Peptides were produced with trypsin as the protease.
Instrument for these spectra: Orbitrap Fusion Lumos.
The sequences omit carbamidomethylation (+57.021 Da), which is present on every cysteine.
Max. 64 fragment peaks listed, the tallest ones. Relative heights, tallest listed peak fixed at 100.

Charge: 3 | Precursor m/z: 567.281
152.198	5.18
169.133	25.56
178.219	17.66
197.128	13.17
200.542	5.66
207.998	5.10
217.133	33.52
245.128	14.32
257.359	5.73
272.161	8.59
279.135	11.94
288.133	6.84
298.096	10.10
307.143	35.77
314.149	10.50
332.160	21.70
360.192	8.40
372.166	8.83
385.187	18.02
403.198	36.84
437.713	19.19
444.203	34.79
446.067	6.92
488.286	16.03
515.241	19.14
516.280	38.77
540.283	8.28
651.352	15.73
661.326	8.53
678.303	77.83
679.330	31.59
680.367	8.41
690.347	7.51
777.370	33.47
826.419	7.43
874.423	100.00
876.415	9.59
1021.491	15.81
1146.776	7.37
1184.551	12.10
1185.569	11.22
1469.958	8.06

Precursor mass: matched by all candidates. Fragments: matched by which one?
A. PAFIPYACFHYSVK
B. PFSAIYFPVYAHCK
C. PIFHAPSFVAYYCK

The peptide is PFSAIYFPVYAHCK (B). The counts of b and y ions that match are 1 for A, 14 for B and 2 for C.

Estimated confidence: 0.99
Peaks accounted for:
169.133: internal PV-CO
197.128: internal PV
217.133: a2
245.128: b2
272.161: internal SAI
298.096: internal HC
307.143: y2
314.149: b3-H2O
332.160: b3
360.192: internal PVY
372.166: internal YAH
385.187: b4-H2O
403.198: b4
437.713: y7++
444.203: y3
488.286: a5
515.241: y4
516.280: b5
661.326: b6-H2O
678.303: y5
777.370: y6
826.419: b7
874.423: y7
1021.491: y8
1184.551: y9